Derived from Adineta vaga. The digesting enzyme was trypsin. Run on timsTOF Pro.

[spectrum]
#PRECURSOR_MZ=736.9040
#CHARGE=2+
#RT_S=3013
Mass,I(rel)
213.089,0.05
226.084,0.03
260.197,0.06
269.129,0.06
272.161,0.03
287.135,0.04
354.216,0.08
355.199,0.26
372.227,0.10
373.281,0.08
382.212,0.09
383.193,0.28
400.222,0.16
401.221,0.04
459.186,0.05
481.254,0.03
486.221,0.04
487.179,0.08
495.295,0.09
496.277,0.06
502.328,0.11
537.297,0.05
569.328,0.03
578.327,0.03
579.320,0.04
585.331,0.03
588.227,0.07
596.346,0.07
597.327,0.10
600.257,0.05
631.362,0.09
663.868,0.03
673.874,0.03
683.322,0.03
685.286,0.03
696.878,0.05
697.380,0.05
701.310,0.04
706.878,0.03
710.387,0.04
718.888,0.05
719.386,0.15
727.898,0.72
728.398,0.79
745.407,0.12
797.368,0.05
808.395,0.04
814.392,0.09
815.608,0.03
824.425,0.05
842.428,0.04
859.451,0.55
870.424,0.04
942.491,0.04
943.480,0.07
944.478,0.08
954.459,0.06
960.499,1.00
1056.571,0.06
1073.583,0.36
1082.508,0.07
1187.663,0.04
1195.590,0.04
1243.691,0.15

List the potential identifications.
QTGLLTNNEELLK
Certainty: 0.99

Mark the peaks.
b(2)-NH3+ at 213.089 | y(2)+ at 260.197 | int TGL at 272.161 | b(3)+ at 287.135 | a(4)+ at 372.227 | y(3)+ at 373.281 | b(4)-H2O+ at 382.212 | b(4)-NH3+ at 383.193 | b(4)+ at 400.222 | int TNNE at 459.186 | int NEEL at 486.221 | int NNEE at 487.179 | b(5)-H2O+ at 495.295 | b(5)-NH3+ at 496.277 | y(4)+ at 502.328 | y(9)++ at 537.297 | y(10)-NH3++ at 585.331 | b(6)-H2O+ at 596.346 | b(6)-NH3+ at 597.327 | y(5)+ at 631.362 | y(12)-H2O++ at 663.868 | b(7)-H2O+ at 710.387 | precursor-H2O++ at 727.898 | b(7)+ at 728.398 | y(6)+ at 745.407 | b(8)-H2O+ at 824.425 | b(8)+ at 842.428 | y(7)+ at 859.451 | y(8)-H2O+ at 942.491 | y(8)-NH3+ at 943.480 | y(8)-NH3+ 13C at 944.478 | b(9)-NH3+ at 954.459 | y(8)+ at 960.499 | y(9)-NH3+ at 1056.571 | y(9)+ at 1073.583 | b(10)-H2O+ at 1082.508 | b(11)-H2O+ at 1195.590 | y(11)+ at 1243.691

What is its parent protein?
Uncharacterized protein (EDS130_LOCUS11226, A0A814BPK2, Adineta ricciae), residues 24 to 36.

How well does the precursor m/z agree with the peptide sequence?
Referenced to the computed m/z of 736.9014, the error is +3.5 ppm.

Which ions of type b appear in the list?
b3, b4, b7 and b8.

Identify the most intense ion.
Identity of m/z 960.499: y(8)+ - the last 8 residues (TNNEELLK), charge 1+.